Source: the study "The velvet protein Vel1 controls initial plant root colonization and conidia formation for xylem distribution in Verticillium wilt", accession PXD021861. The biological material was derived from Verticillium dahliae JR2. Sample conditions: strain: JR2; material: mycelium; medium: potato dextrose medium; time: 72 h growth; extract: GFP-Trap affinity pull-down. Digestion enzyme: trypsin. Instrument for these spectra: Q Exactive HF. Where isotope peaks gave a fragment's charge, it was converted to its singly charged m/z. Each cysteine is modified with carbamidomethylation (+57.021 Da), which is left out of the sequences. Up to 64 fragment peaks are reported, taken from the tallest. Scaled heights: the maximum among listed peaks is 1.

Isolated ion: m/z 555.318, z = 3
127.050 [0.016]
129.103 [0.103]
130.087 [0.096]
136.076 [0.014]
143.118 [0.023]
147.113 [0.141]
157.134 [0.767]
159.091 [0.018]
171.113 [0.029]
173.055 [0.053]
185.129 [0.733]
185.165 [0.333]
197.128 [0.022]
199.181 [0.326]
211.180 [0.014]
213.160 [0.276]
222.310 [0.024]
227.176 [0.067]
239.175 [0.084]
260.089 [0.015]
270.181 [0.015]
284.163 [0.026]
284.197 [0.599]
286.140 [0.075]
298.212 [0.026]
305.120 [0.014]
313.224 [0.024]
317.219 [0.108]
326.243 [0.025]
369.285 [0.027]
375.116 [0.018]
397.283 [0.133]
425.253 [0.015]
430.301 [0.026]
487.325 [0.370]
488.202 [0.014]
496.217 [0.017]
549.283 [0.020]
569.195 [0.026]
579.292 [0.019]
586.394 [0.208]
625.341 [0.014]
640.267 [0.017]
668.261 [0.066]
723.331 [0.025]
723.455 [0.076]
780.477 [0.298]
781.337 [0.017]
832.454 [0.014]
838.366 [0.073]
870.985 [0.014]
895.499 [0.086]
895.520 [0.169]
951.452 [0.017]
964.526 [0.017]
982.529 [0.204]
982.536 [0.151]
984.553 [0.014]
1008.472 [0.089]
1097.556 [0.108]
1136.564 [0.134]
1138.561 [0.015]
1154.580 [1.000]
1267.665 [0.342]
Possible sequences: {"AIVLIGDSN(+0.98)GHVGLGIK": "99%"}
Chemical formula: C74H126N20O23; Explained intensity: 87%; Bonds covered: 14 of 16; Protein: Small ribosomal subunit protein uS5 (BJF96_g712, A0A2J8FMG1); Location: 108-124; Residues the ladder does not order: A1-I2, G15-I16
Assignments:
  129.103 y1-H2O
  130.087 y1-NH3
  143.118 internal IG-CO
  147.113 y1
  157.134 a2
  171.113 internal IG
  173.055 internal GD
  185.129 b2
  185.165 internal IV-CO
  199.181 internal LI-CO
  213.160 internal IV
  227.176 internal LI
  260.089 internal GDS
  270.181 internal VGL
  284.197 b3
  286.140 internal IGD
  317.219 y3
  326.243 internal IVL
  369.285 a4
  375.116 internal GDSN(+0.98)
  397.283 b4
  430.301 y4
  487.325 y5
  549.283 y11(2+)
  586.394 y6
  723.455 y7
  780.477 y8
  895.499 y9
  964.526 y10-H2O
  982.529 y10
  1097.556 y11
  1136.564 y12-H2O
  1154.580 y12
  1267.665 y13